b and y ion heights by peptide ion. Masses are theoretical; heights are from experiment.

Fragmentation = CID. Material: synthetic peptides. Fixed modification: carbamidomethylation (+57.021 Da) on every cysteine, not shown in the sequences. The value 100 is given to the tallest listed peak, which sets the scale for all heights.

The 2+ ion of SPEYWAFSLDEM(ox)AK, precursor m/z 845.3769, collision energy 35
314.135 = 9 b3
365.185 = 3 y3
405.189 = 1 y7^2
477.198 = 17 b4
494.228 = 11 y4
514.242 = 4 y9^2
607.282 = 5 y10^2
609.255 = 30 y5
663.277 = 32 b5
688.813 = 4 y11^2
722.339 = 28 y6
734.314 = 45 b6
753.334 = 4 y12^2
801.861 = 17 y13^2
809.371 = 89 y7
881.383 = 32 b7
956.439 = 90 y8
968.415 = 8 b8
1027.476 = 100 y9
1081.499 = 11 b9
1196.526 = 13 b10
1213.556 = 79 y10
1325.568 = 5 b11
1376.619 = 23 y11
1472.604 = 2 b12
1505.662 = 7 y12
1543.641 = 6 b13

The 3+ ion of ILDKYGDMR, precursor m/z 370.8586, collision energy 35
175.119 = 1 y1
211.097 = 1 y3^2
227.175 = 16 b2
239.608 = 1 y4^2
306.159 = 20 y2
321.139 = 2 y5^2
342.202 = 3 b3
345.695 = 1 b6^2
385.187 = 4 y6^2
403.208 = 2 b7^2
421.186 = 1 y3
442.700 = 94 y7^2
468.728 = 1 b8^2
470.297 = 1 b4
478.208 = 3 y4
499.242 = 100 y8^2
633.361 = 1 b5
641.271 = 5 y5
690.382 = 1 b6
769.366 = 1 y6
805.409 = 1 b7
884.393 = 1 y7

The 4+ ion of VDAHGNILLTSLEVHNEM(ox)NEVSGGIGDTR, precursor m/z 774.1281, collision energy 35
276.167 = 6 y2
281.153 = 1 y5^2
338.175 = 1 y7^2
354.177 = 1 b7^2
381.691 = 3 y8^2
391.194 = 5 y3
431.225 = 5 y9^2
448.215 = 22 y4
467.261 = 1 b9^2
480.220 = 1 b5
517.785 = 2 b10^2
552.768 = 4 y11^2
561.299 = 5 y5
561.301 = 5 b11^2
571.969 = 2 b16^3
577.597 = 1 y16^3
614.983 = 1 b17^3
617.843 = 2 b12^2
618.321 = 13 y6
620.611 = 3 y17^3
626.285 = 1 y12^2
658.306 = 3 y18^3
663.995 = 4 b18^3
675.342 = 26 y7
690.807 = 3 y13^2
702.009 = 13 b19^3
707.347 = 8 b7
720.999 = 6 y20^3
731.899 = 12 b14^2
745.023 = 100 b20^3
747.828 = 6 y14^2
758.694 = 9 y21^3
762.374 = 61 y8
796.388 = 2 y22^3
800.428 = 2 b15^2
820.431 = 8 b8
826.064 = 3 b23^3
845.071 = 18 b24^3
861.442 = 11 y9
865.892 = 4 y16^2
891.105 = 2 y25^3
901.773 = 15 b26^3
921.971 = 9 b17^2
930.413 = 3 y17^2
933.515 = 5 b9
936.791 = 1 y26^3
940.115 = 5 b27^3
960.470 = 3 y27^3
973.798 = 5 b28^3
986.955 = 2 y18^2
990.485 = 2 y10
998.812 = 1 y28^3
1080.995 = 2 y20^2
1104.528 = 1 y11
1117.031 = 23 b20^2
1137.537 = 1 y21^2
1238.592 = 1 b23^2
1250.621 = 1 y23^2
1363.722 = 1 b13

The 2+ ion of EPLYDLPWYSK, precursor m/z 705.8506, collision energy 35
234.145 = 6 y2
340.187 = 1 b3
397.208 = 10 y3
397.216 = 10 y6^2
503.250 = 1 b4
536.261 = 2 y8^2
583.287 = 5 y4
592.803 = 14 y9^2
618.277 = 1 b5
641.329 = 1 y10^2
680.340 = 100 y5
731.361 = 2 b6
793.424 = 35 y6
828.414 = 1 b7
908.451 = 52 y7
1014.493 = 1 b8
1071.515 = 15 y8
1177.556 = 1 b9
1184.599 = 3 y9
1264.589 = 1 b10
1281.651 = 1 y10

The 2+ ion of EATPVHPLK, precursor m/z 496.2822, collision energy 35
147.113 = 4 y1
201.087 = 6 b2
247.658 = 1 y4^2
260.197 = 2 y2
297.192 = 1 y5^2
302.135 = 15 b3
318.161 = 1 b6^2
345.719 = 39 y6^2
357.250 = 37 y3
366.687 = 2 b7^2
396.242 = 38 y7^2
399.187 = 2 b4
423.229 = 5 b8^2
431.761 = 7 y8^2
494.309 = 1 y4
593.377 = 4 y5
635.315 = 16 b6
690.430 = 100 y6
732.367 = 5 b7
791.477 = 19 y7
845.452 = 8 b8
862.515 = 2 y8

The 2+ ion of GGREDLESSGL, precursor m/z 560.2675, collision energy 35
189.123 = 26 y2
258.114 = 3 b5^2
271.151 = 2 b3
276.155 = 21 y3
363.187 = 41 y4
379.177 = 1 b7^2
400.194 = 5 b4
422.693 = 3 b8^2
466.209 = 22 b9^2
492.230 = 21 y5
494.720 = 86 b10^2
503.246 = 18 y9^2
515.221 = 11 b5
531.757 = 12 y10^2
605.314 = 8 y6
628.305 = 34 b6
720.341 = 2 y7
757.348 = 100 b7
844.380 = 49 b8
849.384 = 2 y8
931.412 = 48 b9
988.433 = 20 b10
1005.485 = 1 y9

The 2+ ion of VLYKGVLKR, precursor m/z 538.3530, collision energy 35
175.119 = 17 y1
213.160 = 10 b2
258.187 = 1 y4^2
281.173 = 2 b5^2
330.708 = 2 b6^2
350.745 = 12 y6^2
376.223 = 13 b3
387.250 = 3 b7^2
416.298 = 11 y3
432.277 = 100 y7^2
451.297 = 4 b8^2
488.819 = 33 y8^2
504.318 = 7 b4
515.366 = 27 y4
561.340 = 4 b5
572.388 = 92 y5
660.408 = 7 b6
700.483 = 32 y6
773.492 = 8 b7
863.546 = 33 y7
901.587 = 12 b8
976.630 = 1 y8

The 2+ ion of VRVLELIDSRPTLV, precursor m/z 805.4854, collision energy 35
231.170 = 1 y2
256.177 = 1 b2
332.218 = 1 y3
355.245 = 1 b3
412.274 = 1 b7^2
429.271 = 2 y4
468.329 = 1 b4
507.303 = 1 y9^2
513.303 = 1 b9^2
585.372 = 1 y5
591.354 = 9 b10^2
597.372 = 7 b5
628.366 = 1 y11^2
639.880 = 1 b11^2
672.404 = 96 y6
690.404 = 2 b12^2
710.456 = 3 b6
746.946 = 4 b13^2
755.951 = 16 y13^2
787.431 = 9 y7
823.540 = 3 b7
900.515 = 2 y8
938.567 = 100 b8
1013.599 = 8 y9
1025.599 = 1 b9
1142.642 = 2 y10
1181.700 = 1 b10
1255.726 = 2 y11
1354.794 = 4 y12
1379.801 = 1 b12
1492.885 = 1 b13
1510.895 = 1 y13

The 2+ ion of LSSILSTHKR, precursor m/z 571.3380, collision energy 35
175.119 = 11 y1
201.123 = 6 b2
288.155 = 7 b3
303.214 = 8 y2
314.680 = 4 y5^2
371.222 = 9 y6^2
401.239 = 16 b4
420.235 = 1 b8^2
427.764 = 15 y7^2
440.273 = 17 y3
471.280 = 70 y8^2
484.282 = 4 b9^2
514.796 = 44 y9^2
541.320 = 33 y4
601.356 = 1 b6
628.353 = 100 y5
702.403 = 1 b7
741.437 = 89 y6
839.462 = 5 b8
854.521 = 14 y7
941.553 = 15 y8
967.557 = 27 b9
1028.585 = 1 y9

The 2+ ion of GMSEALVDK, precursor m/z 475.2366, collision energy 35
147.113 = 2 y1
189.069 = 20 b2
262.140 = 15 y2
273.168 = 1 y5^2
276.101 = 5 b3
361.208 = 12 y3
381.206 = 12 y7^2
405.144 = 5 b4
446.726 = 6 y8^2
545.329 = 14 y5
589.265 = 9 b6
674.372 = 11 y6
688.333 = 12 b7
761.404 = 100 y7
803.360 = 5 b8
892.444 = 1 y8

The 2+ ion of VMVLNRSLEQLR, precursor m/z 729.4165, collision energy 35
231.116 = 16 b2
288.203 = 14 y2
330.185 = 16 b3
357.210 = 13 b6^2
373.214 = 2 y6^2
416.262 = 56 y3
443.269 = 7 b4
451.264 = 3 y7^2
457.268 = 3 b8^2
508.286 = 4 y8^2
521.789 = 7 b9^2
545.304 = 16 y4
557.312 = 7 b5
564.828 = 4 y9^2
585.819 = 9 b10^2
614.362 = 24 y10^2
642.361 = 6 b11^2
658.388 = 17 y5
679.882 = 18 y11^2
713.413 = 33 b6
745.420 = 52 y6
800.445 = 7 b7
901.521 = 3 y7
913.529 = 21 b8
1015.564 = 7 y8
1042.571 = 100 b9
1128.648 = 2 y9
1170.630 = 27 b10
1227.717 = 1 y10
1283.714 = 33 b11

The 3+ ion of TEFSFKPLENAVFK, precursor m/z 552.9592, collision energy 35
197.128 = 1 y3^2
231.098 = 10 b2
289.668 = 1 y5^2
294.181 = 1 y2
354.190 = 1 y6^2
370.684 = 1 b6^2
378.166 = 2 b3
393.250 = 1 y3
410.732 = 1 y7^2
419.211 = 1 b7^2
459.258 = 2 y8^2
465.198 = 1 b4
475.753 = 1 b8^2
523.306 = 1 y9^2
540.274 = 1 b9^2
578.330 = 1 y5
596.840 = 2 y10^2
597.295 = 1 b10^2
612.266 = 1 b5
632.814 = 1 b11^2
640.356 = 13 y11^2
682.348 = 1 b12^2
707.372 = 1 y6
713.890 = 100 y12^2
740.361 = 1 b6
820.456 = 1 y7
837.414 = 1 b7
917.509 = 1 y8
1045.604 = 1 y9

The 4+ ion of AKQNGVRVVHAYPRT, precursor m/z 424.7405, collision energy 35
120.066 = 1 y1
187.113 = 2 y3^2
200.139 = 4 b2
250.135 = 1 b5^2
252.149 = 1 b7^3
276.167 = 1 y2
281.821 = 1 y7^3
285.172 = 1 b8^3
304.164 = 2 y5^2
318.194 = 1 b9^3
328.198 = 3 b3
363.881 = 44 b10^3
366.877 = 2 y9^3
372.693 = 5 y6^2
373.219 = 46 y3
377.720 = 4 b7^2
387.560 = 26 b11^3
399.900 = 21 y10^3
427.254 = 1 b8^2
441.914 = 7 b12^3
442.241 = 7 b4
456.921 = 7 y12^3
471.761 = 1 y8^2
474.265 = 1 b13^3
476.788 = 12 b9^2
499.608 = 100 y13^3
536.283 = 26 y4
542.306 = 13 y14^3
545.317 = 48 b10^2
580.836 = 26 b11^2
598.331 = 1 b6
599.346 = 1 y10^2
607.320 = 17 y5
627.857 = 4 y11^2
662.368 = 1 b12^2
684.878 = 3 y12^2
744.379 = 1 y6
748.908 = 1 y13^2
754.432 = 1 b7
853.500 = 1 b8
952.569 = 1 b9